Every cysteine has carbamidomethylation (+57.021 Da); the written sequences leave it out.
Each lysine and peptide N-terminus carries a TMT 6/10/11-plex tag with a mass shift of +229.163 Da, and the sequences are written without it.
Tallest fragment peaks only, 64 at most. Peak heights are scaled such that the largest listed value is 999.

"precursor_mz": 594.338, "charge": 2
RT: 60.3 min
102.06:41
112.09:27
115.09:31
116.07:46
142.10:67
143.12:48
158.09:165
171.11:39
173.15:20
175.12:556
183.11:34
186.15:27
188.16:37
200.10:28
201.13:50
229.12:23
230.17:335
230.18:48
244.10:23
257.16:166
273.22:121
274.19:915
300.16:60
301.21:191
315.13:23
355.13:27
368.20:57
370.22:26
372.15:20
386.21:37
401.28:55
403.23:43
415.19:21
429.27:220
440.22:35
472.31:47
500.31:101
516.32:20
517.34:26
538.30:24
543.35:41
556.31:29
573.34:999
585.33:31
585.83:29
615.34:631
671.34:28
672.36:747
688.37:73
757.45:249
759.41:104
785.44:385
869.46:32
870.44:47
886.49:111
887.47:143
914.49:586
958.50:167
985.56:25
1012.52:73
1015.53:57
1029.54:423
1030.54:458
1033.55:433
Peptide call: AQADGIEVR, probability 99%
Molecular formula: C47[13C]4H87N14[15N]O17
Cleavages seen: 8 of 8
Fragment matches: y(1) 175.12, y(2) 274.19, y(3) 403.23, y(4) 516.32, y(5) 573.34, y(6) 688.37, y(7) 759.41, y(8) 887.47, b(1) 301.21, b(2) 429.27, b(3) 500.31, b(4) 615.34, b(5) 672.36, b(6) 785.44, b(7) 914.49, y(1)-NH3 158.09, y(2)-NH3 257.16, y(3)-NH3 386.21, y(5)-NH3 556.31, y(6)-NH3 671.34, y(8)-H2O 869.46, y(8)-NH3 870.44, a(1) 273.22, a(2) 401.28, a(3) 472.31, a(6) 757.45, a(7) 886.49, precursor-H2O++ 585.33, precursor-NH3++ 585.83, int(GI-CO) 143.12, int(GI) 171.11, int(QA) 200.10, int(EV-CO) 201.13, int(EV) 229.12, int(ADG) 244.10, int(GIE) 300.16, int(QAD) 315.13, int(QADG) 372.15, int(DGIE) 415.19, imm(E) 102.06, imm(R-NH3) 112.09, whole tag 230.17

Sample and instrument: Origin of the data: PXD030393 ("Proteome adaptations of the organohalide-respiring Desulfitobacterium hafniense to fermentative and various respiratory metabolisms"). Species of origin: Desulfitobacterium hafniense DCB-2. Experimental condition: strain: DCB-2; material: cells; extract: OFF-Gel peptide fraction; fraction: 01. Digestion was done with trypsin. Acquisition details: instrument Orbitrap Fusion Lumos, fragmentation HCD.